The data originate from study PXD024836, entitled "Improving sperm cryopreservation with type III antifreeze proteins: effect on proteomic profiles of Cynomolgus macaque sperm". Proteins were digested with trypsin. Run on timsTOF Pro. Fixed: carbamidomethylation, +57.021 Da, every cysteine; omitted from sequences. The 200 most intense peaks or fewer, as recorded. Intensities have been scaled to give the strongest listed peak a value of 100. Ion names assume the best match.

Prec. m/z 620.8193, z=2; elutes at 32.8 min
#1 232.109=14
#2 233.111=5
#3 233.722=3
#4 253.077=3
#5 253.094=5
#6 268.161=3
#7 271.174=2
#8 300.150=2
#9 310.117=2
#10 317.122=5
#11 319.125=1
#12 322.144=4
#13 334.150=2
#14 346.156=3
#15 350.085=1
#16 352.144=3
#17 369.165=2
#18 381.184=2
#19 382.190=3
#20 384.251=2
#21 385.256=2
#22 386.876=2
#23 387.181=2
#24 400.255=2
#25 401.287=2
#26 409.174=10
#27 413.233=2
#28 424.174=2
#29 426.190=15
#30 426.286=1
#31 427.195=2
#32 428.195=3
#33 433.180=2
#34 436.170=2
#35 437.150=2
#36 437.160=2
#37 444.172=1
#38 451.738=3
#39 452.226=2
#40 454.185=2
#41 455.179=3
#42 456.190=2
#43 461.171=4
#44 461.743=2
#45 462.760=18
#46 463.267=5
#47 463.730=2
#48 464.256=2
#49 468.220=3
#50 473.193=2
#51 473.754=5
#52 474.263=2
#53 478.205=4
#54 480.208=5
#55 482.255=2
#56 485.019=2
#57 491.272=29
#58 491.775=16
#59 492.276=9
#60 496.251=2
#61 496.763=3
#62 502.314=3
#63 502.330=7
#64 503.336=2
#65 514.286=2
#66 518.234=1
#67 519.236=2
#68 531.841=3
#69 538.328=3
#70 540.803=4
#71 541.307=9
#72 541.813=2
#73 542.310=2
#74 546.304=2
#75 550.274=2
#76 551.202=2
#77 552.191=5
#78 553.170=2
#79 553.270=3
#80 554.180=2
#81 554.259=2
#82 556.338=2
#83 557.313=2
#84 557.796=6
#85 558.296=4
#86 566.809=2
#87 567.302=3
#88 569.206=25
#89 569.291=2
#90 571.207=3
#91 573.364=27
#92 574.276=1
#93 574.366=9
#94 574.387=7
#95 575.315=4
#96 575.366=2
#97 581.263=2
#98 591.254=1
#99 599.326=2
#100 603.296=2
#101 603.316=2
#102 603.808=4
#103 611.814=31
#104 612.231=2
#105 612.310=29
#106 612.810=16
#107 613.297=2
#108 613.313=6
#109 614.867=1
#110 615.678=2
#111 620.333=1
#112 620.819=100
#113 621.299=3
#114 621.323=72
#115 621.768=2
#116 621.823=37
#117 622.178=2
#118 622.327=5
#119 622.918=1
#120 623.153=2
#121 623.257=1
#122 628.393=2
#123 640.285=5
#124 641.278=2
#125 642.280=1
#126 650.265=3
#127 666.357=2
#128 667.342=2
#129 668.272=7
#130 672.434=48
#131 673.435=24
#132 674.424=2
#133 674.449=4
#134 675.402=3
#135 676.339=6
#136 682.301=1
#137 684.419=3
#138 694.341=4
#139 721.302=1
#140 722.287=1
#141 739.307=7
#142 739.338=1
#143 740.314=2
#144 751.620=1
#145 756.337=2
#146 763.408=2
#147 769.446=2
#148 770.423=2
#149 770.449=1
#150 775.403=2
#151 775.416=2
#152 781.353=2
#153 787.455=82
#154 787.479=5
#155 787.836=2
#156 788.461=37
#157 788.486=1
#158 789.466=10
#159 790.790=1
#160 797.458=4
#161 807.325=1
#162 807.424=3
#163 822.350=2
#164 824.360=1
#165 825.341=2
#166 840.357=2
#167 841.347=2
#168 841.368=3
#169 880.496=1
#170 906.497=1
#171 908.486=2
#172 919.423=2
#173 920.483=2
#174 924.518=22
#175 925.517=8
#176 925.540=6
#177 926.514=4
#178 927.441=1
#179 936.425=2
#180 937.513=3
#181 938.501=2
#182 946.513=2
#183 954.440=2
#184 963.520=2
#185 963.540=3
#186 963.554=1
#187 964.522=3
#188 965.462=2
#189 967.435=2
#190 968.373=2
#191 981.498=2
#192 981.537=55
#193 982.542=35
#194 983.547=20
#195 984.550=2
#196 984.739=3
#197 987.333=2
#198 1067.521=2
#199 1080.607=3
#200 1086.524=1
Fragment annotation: 401.29 -> y3, 502.33 -> y4, 573.36 -> y5, 672.43 -> y6, 787.46 -> y7, 924.52 -> y8, 462.76 -> y8++, 981.54 -> y9, 491.27 -> y9++, 1080.61 -> y10, 540.80 -> y10++, 317.12 -> b3, 454.19 -> b4, 569.21 -> b5, 668.27 -> b6, 739.31 -> b7, 840.36 -> b8, 271.17 -> y2-NH3, 384.25 -> y3-NH3, 556.34 -> y5-NH3, 769.45 -> y7-H2O, 770.42 -> y7-NH3, 906.50 -> y8-H2O, 963.54 -> y9-H2O, 964.52 -> y9-NH3, 436.17 -> b4-H2O, 551.20 -> b5-H2O, 650.27 -> b6-H2O, 721.30 -> b7-H2O, 822.35 -> b8-H2O, 468.22 -> b9-H2O++, 232.11 -> a2, 426.19 -> a4, 640.29 -> a6, 611.81 -> precursor-H2O++, 620.82 -> precursor++, 387.18 -> int. DVAT, 233.11 -> a2 M+1, 427.20 -> a4 M+1, 491.78 -> y9++ M+1, 492.28 -> y9++ M+2, 503.34 -> y4 M+1, 574.37 -> y5 M+1, 575.37 -> y5 M+2, 612.31 -> precursor-H2O++ M+1, 612.81 -> precursor-H2O++ M+2, 613.31 -> precursor-H2O++ M+3, 621.32 -> precursor++ M+1, 621.82 -> precursor++ M+2, 622.33 -> precursor++ M+3, 673.44 -> y6 M+1, 740.31 -> b7 M+1, 770.45 -> y7-H2O M+1, 788.46 -> y7 M+1, 789.47 -> y7 M+2, 925.52 -> y8 M+1, 926.51 -> y8 M+2, 982.54 -> y9 M+1, 983.55 -> y9 M+2, 984.55 -> y9 M+3
First choice: CVGHDVATLLR 99%
Formula: C52H89N17O16S | Mass error: -12.4 ppm | Bonds covered: 8 of 10 | Neutral mass: 1239.624 Da | Cleavage: one end was not made by the enzyme | Stretches of unproven order: L9-R11